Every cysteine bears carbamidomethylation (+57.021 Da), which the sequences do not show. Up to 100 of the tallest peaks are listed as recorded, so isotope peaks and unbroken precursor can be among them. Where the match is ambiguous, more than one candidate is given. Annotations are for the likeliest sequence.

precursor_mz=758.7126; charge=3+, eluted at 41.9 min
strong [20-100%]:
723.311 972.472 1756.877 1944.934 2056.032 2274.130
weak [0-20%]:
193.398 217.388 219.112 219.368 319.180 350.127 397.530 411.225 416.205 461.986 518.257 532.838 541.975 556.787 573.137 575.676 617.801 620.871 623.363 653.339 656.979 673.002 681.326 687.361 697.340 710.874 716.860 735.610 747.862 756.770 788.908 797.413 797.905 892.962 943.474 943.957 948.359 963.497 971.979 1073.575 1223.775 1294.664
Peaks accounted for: 411.23 [y3+], 697.34 [y12++], 747.86 [y13++], 797.41 [y14++], 1756.88 [y15+], 943.47 [y16++], 971.98 [y17++], 2056.03 [y18+], 219.11 [b2+], 518.26 [b5+], 681.33 [b6+], 788.91 [y14-NH3++], 2274.13 [precursor+]
Leading candidate: FALGEYVTVTDEDGRPLTYK
Estimated probability: 0.90
Modified residues: none; Elemental formula: C103H156N24O34; Precursor error: -2.5 ppm; Backbone bonds with an ion: 8 of 19; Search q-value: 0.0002; Taxon: Caulobacter vibrioides; Measured neutral mass: 2273.116 Da; Residues the ladder does not order: F1-A2, V9-L17, T18-K20

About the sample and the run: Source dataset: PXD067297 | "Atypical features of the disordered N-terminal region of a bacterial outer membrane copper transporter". The material is from Caulobacter vibrioides NA1000. Digestion of the proteins employed trypsin. Run on timsTOF Pro.